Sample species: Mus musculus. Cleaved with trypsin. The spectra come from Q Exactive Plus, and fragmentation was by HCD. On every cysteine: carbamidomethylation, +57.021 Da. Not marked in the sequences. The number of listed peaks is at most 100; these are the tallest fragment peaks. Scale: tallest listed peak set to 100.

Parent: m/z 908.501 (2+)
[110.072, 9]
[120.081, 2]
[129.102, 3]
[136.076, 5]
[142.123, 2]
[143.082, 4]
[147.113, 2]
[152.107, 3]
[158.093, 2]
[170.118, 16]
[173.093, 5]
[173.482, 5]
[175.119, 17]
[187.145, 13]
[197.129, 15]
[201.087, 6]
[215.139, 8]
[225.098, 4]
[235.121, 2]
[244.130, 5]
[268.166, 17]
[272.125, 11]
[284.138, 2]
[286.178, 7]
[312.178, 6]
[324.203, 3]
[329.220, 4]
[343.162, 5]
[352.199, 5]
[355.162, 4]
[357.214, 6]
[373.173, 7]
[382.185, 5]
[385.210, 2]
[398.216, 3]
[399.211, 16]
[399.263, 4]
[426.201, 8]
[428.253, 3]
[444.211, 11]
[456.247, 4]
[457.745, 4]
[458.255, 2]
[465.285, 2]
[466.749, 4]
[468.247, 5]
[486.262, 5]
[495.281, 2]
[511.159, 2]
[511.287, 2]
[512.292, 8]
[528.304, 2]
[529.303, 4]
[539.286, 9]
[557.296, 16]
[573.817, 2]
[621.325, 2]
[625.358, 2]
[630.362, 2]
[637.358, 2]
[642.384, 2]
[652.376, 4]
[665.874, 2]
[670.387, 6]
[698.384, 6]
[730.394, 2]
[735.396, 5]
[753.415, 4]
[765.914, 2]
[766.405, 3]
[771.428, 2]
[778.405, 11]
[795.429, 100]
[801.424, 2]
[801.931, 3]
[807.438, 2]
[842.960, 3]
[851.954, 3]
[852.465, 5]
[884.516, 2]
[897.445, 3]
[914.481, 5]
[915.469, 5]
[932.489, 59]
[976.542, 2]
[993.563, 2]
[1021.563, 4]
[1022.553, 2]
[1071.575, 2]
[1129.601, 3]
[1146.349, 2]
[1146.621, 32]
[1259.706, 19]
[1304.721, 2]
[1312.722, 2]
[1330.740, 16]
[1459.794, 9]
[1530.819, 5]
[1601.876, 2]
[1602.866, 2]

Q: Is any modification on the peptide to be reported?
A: Yes, hydroxyisobutyrylation on K8.

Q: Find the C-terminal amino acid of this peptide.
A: Arginine [R].

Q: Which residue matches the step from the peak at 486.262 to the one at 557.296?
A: Subtraction gives 71.034, which matches the residue mass of alanine (A) (71.037).

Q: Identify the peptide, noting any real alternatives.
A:
* ITAAEALK[hydroxyisobutyryl]HPWISHR (90%)

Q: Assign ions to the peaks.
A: y1 175.119, y2 312.178, y3 399.211, y4 512.292, y5 698.384, y6 795.429, y7 932.489, y7 2+ 466.749, y8 1146.621, y8 2+ 573.817, y9 1259.706, y9 2+ 630.362, y10 1330.740, y10 2+ 665.874, y11 1459.794, y11 2+ 730.394, y12 1530.819, y12 2+ 765.914, y13 1601.876, y13 2+ 801.424, y14 2+ 851.954, b2 215.139, b3 286.178, b4 357.214, b5 486.262, b6 557.296, b7 670.387, b8 884.516, b9 1021.563, b9 2+ 511.287, b11 1304.721, y1-NH3 158.093, y3-NH3 382.185, y6-NH3 778.405, y7-H2O 914.481, y7-NH3 915.469, y7-H2O 2+ 457.745, y8-NH3 1129.601, y10-H2O 1312.722, y14-H2O 2+ 842.960, b2-H2O 197.129, b3-H2O 268.166, b5-H2O 468.247, b6-H2O 539.286, b7-H2O 652.376, a2 187.145, a4 329.220, a6 529.303, a7 642.384, int AA 143.082, int TA 173.093, int AE 201.087, int SH 225.098, int HP 235.121, int TAA 244.130, int AAE 272.125, int PW 284.138, int K[hydroxyisobutyryl]H-CO 324.203, int AAEA 343.162, int K[hydroxyisobutyryl]H 352.199, int TAAE 373.173, int AEAL 385.210, int ALK[hydroxyisobutyryl] 399.263, int LK[hydroxyisobutyryl]H 465.285, int EALK[hydroxyisobutyryl] 528.304, imm(H) 110.072, y13 2+ 13C 801.931, y13 13C 1602.866

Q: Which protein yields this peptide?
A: Calcium/calmodulin-dependent protein kinase type II subunit alpha (Camk2a, P11798), residues 260 to 274.

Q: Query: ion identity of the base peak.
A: The peak at m/z 795.429 is the ion y6, which here means the last 6 residues (PWISHR), charge 1+.